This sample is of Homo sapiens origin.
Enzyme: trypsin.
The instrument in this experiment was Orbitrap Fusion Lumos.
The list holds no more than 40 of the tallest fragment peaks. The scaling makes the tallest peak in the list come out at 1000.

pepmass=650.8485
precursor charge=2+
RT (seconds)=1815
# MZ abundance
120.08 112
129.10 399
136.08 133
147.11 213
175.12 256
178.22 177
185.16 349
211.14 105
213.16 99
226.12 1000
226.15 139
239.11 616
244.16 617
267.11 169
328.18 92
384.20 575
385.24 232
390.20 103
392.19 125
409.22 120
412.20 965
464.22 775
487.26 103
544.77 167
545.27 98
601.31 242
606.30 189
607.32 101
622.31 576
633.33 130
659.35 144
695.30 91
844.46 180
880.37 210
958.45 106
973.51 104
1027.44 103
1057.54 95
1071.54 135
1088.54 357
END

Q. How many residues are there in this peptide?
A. A total of 12 residues.

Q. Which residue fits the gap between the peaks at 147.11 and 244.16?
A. A difference of 97.05 is observed; it matches proline (P), residue mass 97.05.

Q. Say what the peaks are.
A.
244.16 → y2
129.10 → y1-H2O
1088.54 → y10
185.16 → a2
601.31 → y11^2+
147.11 → y1
844.46 → y8
544.77 → y10^2+
659.35 → y6
226.15 → y2-H2O
973.51 → y9
487.26 → y9^2+
213.16 → b2
1057.54 → b10
328.18 → b3

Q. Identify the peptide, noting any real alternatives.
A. VLDEGKVNMAPK
Certainty: 99%

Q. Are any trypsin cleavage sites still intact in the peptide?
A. 1 skipped, after K6.

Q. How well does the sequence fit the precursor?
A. Calc. m/z 650.8501, error -2.5 ppm.

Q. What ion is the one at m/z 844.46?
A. That peak, m/z 844.46, is y8: the last 8 residues (GKVNMAPK), charge 1+.

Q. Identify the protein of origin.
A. Transport and Golgi organization protein 1 homolog (MIA3, Q5JRA6), residues 1749 to 1760.